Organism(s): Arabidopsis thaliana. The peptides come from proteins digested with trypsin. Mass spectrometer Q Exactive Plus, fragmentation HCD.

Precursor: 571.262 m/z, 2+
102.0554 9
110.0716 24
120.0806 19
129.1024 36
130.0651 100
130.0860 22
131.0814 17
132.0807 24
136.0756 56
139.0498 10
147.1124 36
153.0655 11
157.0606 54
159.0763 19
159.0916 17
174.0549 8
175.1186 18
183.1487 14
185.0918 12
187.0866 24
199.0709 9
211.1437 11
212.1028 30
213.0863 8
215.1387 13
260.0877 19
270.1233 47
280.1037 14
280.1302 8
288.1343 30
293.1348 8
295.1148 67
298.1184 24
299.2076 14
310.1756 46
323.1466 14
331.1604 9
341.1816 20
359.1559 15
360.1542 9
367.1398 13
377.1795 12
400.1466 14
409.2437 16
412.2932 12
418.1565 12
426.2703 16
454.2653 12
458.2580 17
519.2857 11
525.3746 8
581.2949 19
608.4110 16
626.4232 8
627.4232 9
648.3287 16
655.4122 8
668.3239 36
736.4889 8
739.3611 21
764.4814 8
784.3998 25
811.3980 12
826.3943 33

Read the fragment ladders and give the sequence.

The neutral mass calculated from the precursor m/z 571.262 and charge 2+ is 1140.509 Da.

y ladder (C-terminus first), start = water + proton (19.018):
y1 147.1124: +128.0946 = K
y2 310.1756: +163.0632 = Y
y3 409.2437: +99.0681 = V
y5 581.2949: +172.0512 = maybe D + G; order not shown
y6 668.3239: +87.0290 = S
y7 739.3611: +71.0372 = A
y8 826.3943: +87.0332 = S
From the last y ion up to MH+: 315.12 = maybe E + W; order not shown

These singly charged ions give only part of the sequence: <315.12>SAS<172.0512>VYK.

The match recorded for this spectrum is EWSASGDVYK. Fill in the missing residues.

315.12: EW, 315.122 by calculation
172.0512: GD, 172.048 by calculation
Calculated mass 1140.509 Da; observed 1140.509 Da.

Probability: 0.99
Fragment ions: y(1) 147.1124, y(2) 310.1756, y(3) 409.2437, y(5) 581.2949, y(6) 668.3239, y(7) 739.3611, y(8) 826.3943, y(1)-H2O 129.1024, y(1)-NH3 130.0860, b(2)-H2O 298.1184, a(1) 102.0554, a(2) 288.1343, SGD internal 260.0877, SGDV internal 359.1559, imm(Y) 136.0756, imm(W) 159.0916